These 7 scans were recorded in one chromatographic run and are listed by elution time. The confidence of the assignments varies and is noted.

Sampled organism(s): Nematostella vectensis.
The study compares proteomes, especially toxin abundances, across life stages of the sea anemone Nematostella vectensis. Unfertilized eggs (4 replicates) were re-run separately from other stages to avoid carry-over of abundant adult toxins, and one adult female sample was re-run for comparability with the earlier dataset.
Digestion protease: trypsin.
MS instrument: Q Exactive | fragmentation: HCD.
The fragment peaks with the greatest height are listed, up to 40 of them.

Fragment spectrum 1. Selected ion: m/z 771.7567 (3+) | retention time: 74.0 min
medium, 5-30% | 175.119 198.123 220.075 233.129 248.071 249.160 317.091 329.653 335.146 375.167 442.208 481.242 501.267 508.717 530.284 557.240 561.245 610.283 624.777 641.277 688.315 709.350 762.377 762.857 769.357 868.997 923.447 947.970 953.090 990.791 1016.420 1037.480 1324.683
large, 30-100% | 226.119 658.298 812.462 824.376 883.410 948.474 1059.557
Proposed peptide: SDEDKIPLSSTRPLSPLAQTR selected as M+2
Est. probability: 0.60
Not ruled out: none found
Peak assignments: 175.119 is y1; 688.315 is b6; 812.462 is y15++; 868.997 is y16++

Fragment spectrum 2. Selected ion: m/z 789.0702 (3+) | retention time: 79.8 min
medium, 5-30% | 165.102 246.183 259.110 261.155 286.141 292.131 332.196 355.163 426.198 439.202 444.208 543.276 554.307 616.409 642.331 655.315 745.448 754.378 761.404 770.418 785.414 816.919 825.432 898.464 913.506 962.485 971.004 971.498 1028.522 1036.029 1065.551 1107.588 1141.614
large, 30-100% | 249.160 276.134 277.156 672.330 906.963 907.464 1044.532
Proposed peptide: unassigned

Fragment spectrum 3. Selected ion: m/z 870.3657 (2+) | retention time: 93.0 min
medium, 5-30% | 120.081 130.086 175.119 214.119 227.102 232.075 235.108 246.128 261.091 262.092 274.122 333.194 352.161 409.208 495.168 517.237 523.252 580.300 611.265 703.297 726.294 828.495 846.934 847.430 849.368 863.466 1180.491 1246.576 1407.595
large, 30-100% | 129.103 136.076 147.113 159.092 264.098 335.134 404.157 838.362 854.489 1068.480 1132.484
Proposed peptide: (carb)-GYAC(cam)IYDKDM(ox)MWK
Est. probability: 0.65
Not ruled out: (carb)-GYAC(cam)IYDKDMM(ox)WK (confidence 0.25)
Protein's organism: Nematostella vectensis
Peak assignments, assuming the first: 129.103 is y1-H2O; 130.086 is y1-NH3; 136.076 is imm Y; 147.113 is y1; 159.092 is imm W; 232.075 is int(AC(cam)); 235.108 is int(YA); 246.128 is int(C(cam)I-CO); 264.098 is b2; 274.122 is int(C(cam)I); 333.194 is y2; 335.134 is b3; 495.168 is b4; 611.265 is y4; 703.297 is y10++; 726.294 is y5; 838.362 is precursor-CH4SO++; 1068.480 is y8-CH4SO; 1132.484 is y8

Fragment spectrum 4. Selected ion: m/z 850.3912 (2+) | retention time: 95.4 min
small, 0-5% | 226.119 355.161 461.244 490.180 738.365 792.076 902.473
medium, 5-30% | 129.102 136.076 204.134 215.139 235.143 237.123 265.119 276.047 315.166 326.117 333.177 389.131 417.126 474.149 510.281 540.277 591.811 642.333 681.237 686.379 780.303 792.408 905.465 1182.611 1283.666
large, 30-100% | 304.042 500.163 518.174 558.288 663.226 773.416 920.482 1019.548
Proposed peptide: C(pyrocam)C(cam)LTYVFSKPQEGK
Est. probability: 0.90
Not ruled out: none found
Modifications: cyclised carbamidomethylation on C1 and carbamidomethylation on C2
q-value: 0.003
Protein's organism: Nematostella vectensis
Peak assignments: 129.102 is y1-H2O; 136.076 is imm Y; 204.134 is y2; 215.139 is int(LT); 226.119 is int(PQ); 237.123 is int(TY-CO); 265.119 is int(TY); 276.047 is a2; 304.042 is b2; 315.166 is y3-H2O; 333.177 is y3; 355.161 is int(PQE); 389.131 is a3; 417.126 is b3; 490.180 is a4; 500.163 is b4-H2O; 510.281 is y9++; 518.174 is b4; 540.277 is y5-H2O; 558.288 is y5; 591.811 is y10++; 642.333 is y11++; 663.226 is b5-H2O; 681.237 is b5; 686.379 is y6; 773.416 is y7; 780.303 is b6; 902.473 is y8-H2O; 920.482 is y8; 1019.548 is y9; 1182.611 is y10; 1283.666 is y11

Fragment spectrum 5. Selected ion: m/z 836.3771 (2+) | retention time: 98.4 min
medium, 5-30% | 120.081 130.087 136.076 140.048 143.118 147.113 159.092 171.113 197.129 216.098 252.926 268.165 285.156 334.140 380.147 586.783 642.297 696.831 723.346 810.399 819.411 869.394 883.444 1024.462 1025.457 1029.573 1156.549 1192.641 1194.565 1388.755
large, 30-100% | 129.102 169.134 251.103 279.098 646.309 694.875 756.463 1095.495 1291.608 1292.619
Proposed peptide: DYTPVAWDHYFEK selected as M+1
Est. probability: 0.99
Not ruled out: none found
Modifications: none
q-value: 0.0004
Protein's organism: Nematostella vectensis
Peak assignments: 120.081 is imm F; 129.102 is y1-H2O; 130.087 is y1-NH3; 136.076 is imm Y; 143.118 is int(VA-CO); 147.113 is y1; 159.092 is imm W; 169.134 is int(PV-CO); 171.113 is int(VA); 197.129 is int(PV); 251.103 is a2; 268.165 is int(PVA); 279.098 is b2; 380.147 is b3; 646.309 is y10++; 696.831 is y11++; 723.346 is y5; 1024.462 is y7; 1025.457 is y7 iso1; 1095.495 is y8; 1194.565 is y9; 1291.608 is y10; 1292.619 is y10 iso1

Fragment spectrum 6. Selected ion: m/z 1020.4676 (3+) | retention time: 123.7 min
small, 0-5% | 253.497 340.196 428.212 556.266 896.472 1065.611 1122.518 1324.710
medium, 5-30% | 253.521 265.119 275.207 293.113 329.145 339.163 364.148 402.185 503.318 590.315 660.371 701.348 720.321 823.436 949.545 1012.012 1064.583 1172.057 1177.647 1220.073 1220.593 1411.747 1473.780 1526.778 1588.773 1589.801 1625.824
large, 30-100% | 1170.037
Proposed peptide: YEAEQVPC(cam)SSTSMDFFDKLYSEGIVR selected as M+1
Est. probability: 0.90
Not ruled out: none found
Modifications: carbamidomethylation on C8
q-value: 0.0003
Protein's organism: Nematostella vectensis
Peak assignments: 265.119 is a2; 293.113 is b2; 329.145 is int(AEQ); 364.148 is b3; 428.212 is int(AEQV); 590.315 is y10++; 660.371 is y6; 720.321 is b6; 823.436 is y7; 1170.037 is y20++; 1473.780 is y12; 1588.773 is y13

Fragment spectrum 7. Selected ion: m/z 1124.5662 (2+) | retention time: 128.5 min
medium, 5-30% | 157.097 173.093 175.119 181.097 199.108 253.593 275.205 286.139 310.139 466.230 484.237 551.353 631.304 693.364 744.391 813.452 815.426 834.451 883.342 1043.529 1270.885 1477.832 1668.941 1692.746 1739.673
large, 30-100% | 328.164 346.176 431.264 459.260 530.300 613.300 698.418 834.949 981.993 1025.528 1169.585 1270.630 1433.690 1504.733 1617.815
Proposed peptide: (cam)-LEPSFIAYTGSPDDFYIKK
Est. probability: 0.70
Not ruled out: none found
Peak assignments: 275.205 is y2; 466.230 is b4-H2O; 484.237 is b4; 551.353 is y4; 613.300 is b5-H2O; 631.304 is b5; 698.418 is y5; 744.391 is b6; 813.452 is y6; 815.426 is b7; 1025.528 is y8; 1169.585 is y10; 1270.630 is y11; 1433.690 is y12; 1504.733 is y13; 1617.815 is y14